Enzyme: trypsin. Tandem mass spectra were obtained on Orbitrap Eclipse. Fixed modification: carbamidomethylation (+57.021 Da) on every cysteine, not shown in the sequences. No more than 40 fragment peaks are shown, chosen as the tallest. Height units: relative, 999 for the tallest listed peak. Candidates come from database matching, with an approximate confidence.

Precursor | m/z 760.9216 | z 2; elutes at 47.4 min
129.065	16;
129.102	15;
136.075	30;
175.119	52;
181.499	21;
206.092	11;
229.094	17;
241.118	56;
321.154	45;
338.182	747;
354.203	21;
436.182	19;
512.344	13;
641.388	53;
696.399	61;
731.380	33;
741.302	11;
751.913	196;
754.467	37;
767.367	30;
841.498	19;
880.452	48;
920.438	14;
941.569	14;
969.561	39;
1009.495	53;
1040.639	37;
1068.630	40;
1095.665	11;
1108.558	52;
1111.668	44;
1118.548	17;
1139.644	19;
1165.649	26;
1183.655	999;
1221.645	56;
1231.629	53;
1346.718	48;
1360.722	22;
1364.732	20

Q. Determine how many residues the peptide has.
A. It contains 12 residues.

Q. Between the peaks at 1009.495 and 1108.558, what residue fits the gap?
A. That is a gap of 99.063, so it matches valine (V) (residue mass 99.068).

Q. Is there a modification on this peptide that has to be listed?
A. Yes. The peptide carries the following: trimethylation on K2.

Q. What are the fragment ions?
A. b10 = 1183.655 | y2 = 338.182 | parent-H2O 2+ = 751.913 | y11 2+ = 696.399 | y10 = 1221.645 | y8 = 1009.495 | b5 = 641.388 | y1 = 175.119 | y9 = 1108.558 | y7 = 880.452 | b11 = 1346.718 | y2-NH3 = 321.154 | b9 = 1068.630 | b8 = 969.561 | b6 = 754.467 | a9 = 1040.639 | y6 = 767.367 | Imm-Y = 136.075 | b10-H2O = 1165.649 | y3-NH3 = 436.182 | b7 = 841.498 | a8 = 941.569 | b4 = 512.344

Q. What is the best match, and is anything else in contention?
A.
1. EK[Trimethyl]IVEISQVDYR [90%]

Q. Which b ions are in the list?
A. b4, b5, b6, b7, b8, b9, b10 and b11.